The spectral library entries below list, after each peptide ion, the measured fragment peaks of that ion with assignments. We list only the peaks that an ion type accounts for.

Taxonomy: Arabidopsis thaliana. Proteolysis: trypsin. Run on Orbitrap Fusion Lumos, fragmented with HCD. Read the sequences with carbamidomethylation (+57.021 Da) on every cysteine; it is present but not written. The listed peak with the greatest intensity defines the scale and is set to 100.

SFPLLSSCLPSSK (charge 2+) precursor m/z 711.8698
1188.6244 40 "y11"; 1091.5726 41 "y10"; 978.4907 100 "y9"; 865.4077 92 "y8"; 778.3846 28 "y7"; 714.3868 39 "b7-H2O"; 594.8183 37 "y11++"; 531.3118 13 "y5";
418.2284 100 "y4"; 400.2189 13 "y4-H2O"; 324.2275 19 "internal PLL"; 235.1078 15 "b2"; 211.1435 91 "internal PL"; 207.1122 62 "a2"; 183.1486 87 "internal PL-CO"; 147.1125 14 "y1";
129.1018 30 "y1-H2O"; 120.0806 45 "immonium F"
How sure: high